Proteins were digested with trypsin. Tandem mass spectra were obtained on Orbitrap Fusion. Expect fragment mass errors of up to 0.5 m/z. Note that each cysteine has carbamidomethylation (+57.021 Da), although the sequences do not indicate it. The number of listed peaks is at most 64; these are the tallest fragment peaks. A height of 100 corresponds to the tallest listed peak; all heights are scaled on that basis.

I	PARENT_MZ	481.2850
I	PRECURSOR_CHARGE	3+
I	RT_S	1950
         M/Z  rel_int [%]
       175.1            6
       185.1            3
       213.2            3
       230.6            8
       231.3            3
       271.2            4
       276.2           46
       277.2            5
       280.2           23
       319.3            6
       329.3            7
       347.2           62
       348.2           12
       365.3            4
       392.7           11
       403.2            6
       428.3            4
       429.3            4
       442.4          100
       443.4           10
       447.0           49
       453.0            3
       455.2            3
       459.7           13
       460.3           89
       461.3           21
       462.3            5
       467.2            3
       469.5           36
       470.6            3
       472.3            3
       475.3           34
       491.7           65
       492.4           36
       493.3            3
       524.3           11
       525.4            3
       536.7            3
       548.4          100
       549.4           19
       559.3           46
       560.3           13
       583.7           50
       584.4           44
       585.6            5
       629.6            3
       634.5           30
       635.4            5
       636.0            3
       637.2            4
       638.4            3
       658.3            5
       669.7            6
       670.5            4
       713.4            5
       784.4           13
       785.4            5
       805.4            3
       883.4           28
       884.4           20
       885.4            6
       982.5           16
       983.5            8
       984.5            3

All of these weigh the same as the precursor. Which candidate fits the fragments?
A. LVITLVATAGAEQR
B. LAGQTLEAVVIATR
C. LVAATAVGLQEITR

B, i.e. LAGQTLEAVVIATR. In terms of matched b and y ions, the counts are 5 for A, 19 for B and 4 for C.

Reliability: secure
Annotation:
m/z 548.4: b11++
m/z 442.4: b9++
m/z 460.3: y4
m/z 491.7: b10++
m/z 347.2: y3
m/z 583.7: b12++
m/z 559.3: y5
m/z 276.2: y2
m/z 475.3: parent-H2O+++
m/z 634.5: b13++
m/z 883.4: b9
m/z 280.2: y5++
m/z 461.3: y4 isotope
m/z 884.4: b9 isotope
m/z 982.5: b10
m/z 560.3: y5 isotope
m/z 784.4: b8
m/z 392.7: b8++
m/z 983.5: b10 isotope
m/z 230.6: y4++
m/z 175.1: y1
m/z 785.4: b8 isotope
m/z 658.3: y6
m/z 713.4: b7
m/z 365.3: y7++
m/z 185.1: b2
m/z 536.7: y10++